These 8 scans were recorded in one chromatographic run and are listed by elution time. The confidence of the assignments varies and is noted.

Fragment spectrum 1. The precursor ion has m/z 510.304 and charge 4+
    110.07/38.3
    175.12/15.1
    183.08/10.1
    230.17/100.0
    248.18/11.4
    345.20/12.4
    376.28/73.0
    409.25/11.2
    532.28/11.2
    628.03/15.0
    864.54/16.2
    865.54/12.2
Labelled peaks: 376.28 y1, 345.20 b1, 409.25 b3^2, 532.28 b5^2, 230.17 whole tag
Leading candidate: (tmt)-DK(tmt)DMDELK(tmt)K(tmt)
Estimated probability: 0.90
Share of listed intensity explained: 64%
Bond coverage: 4 of 8
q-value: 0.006
Neutral mass: 2037.187 Da

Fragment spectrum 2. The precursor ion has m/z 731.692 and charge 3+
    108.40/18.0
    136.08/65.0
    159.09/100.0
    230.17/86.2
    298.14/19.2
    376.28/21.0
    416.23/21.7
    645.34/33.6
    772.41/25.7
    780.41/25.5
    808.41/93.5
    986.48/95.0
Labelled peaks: 986.48 y8, 416.23 b2, 645.34 b5, 808.41 b6, 780.41 a6, 136.08 Y immonium, 159.09 W immonium, 230.17 whole tag
Leading candidate: (tmt)-GEAGTYWNVPGQQYHTR
Estimated probability: 0.90
Share of listed intensity explained: 86%
Bond coverage: 4 of 16
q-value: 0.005
Neutral mass: 2192.054 Da

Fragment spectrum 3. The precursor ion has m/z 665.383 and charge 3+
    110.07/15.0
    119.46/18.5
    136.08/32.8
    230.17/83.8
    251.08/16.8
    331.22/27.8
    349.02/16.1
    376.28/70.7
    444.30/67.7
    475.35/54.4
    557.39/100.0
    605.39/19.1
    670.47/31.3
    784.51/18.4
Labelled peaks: nothing assigned
Leading candidate: unidentified
Neutral mass: 1993.127 Da

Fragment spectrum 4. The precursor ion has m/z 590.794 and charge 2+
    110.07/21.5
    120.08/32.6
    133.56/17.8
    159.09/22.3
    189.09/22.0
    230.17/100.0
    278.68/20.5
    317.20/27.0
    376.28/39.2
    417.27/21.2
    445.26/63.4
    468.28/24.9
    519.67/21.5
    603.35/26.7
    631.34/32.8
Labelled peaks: nothing assigned
Leading candidate: no confident match
Neutral mass: 1179.573 Da

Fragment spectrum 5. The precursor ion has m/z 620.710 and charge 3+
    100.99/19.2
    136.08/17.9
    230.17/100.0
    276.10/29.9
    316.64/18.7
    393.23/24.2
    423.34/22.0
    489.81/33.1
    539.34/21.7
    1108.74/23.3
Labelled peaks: 539.34 y2, 393.23 b1, 489.81 b4^2, 136.08 Y immonium, 230.17 whole tag
Leading candidate: (tmt)-YIK(tmt)DPFVYK(tmt)
Estimated probability: 0.85
Share of listed intensity explained: 64%
Bond coverage: 3 of 8
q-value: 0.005
Neutral mass: 1859.108 Da

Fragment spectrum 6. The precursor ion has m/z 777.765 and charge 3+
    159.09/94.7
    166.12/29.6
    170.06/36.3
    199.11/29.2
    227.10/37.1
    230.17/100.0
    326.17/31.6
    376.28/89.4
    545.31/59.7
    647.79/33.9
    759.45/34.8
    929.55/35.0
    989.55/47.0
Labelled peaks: 376.28 y1, 929.55 y6, 545.31 b3, 759.45 b5, 199.11 internal-PE-CO, 227.10 internal-PE, 326.17 internal-VPE, 159.09 W immonium, 230.17 whole tag
Leading candidate: (tmt)-VDTITTEWQVPEVIDK(tmt)
Estimated probability: 0.90
Share of listed intensity explained: 78%
Bond coverage: 4 of 15
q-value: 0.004
Neutral mass: 2330.273 Da

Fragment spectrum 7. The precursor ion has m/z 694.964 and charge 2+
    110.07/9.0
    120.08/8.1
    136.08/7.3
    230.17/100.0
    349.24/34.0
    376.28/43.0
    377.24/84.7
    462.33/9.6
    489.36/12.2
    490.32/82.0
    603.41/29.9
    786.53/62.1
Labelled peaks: 376.28 y1, 489.36 y2, 786.53 y5, 377.24 b1, 490.32 b2, 603.41 b3, 349.24 a1, 462.33 a2, 120.08 F immonium, 230.17 whole tag
Leading candidate: (tmt)-FIIPTVIK(tmt)
Estimated probability: 0.85
Share of listed intensity explained: 97%
Bond coverage: 5 of 7
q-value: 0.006
Neutral mass: 1387.913 Da

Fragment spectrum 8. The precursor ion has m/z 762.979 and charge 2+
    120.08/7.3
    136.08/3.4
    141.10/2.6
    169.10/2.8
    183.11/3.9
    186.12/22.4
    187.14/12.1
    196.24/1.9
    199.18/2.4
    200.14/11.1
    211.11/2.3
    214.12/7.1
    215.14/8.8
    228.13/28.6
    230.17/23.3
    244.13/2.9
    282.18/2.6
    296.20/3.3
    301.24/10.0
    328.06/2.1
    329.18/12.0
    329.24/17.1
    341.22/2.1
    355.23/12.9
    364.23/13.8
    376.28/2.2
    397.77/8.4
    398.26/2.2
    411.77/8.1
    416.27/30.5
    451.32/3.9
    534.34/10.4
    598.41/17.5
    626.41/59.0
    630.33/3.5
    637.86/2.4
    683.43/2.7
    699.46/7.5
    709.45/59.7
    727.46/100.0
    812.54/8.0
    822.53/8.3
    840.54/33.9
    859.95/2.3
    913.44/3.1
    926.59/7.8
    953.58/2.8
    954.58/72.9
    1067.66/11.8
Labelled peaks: nothing assigned
Leading candidate: unknown
Neutral mass: 1523.943 Da

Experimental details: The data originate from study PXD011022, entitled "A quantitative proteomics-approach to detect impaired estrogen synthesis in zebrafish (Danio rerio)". Sample: Danio rerio. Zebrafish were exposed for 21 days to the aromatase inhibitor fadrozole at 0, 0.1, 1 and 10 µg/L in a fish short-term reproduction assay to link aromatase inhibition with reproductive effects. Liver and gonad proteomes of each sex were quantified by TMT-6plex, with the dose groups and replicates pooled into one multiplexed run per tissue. The peptides result from digestion with trypsin. The mass spectrometer was Q Exactive.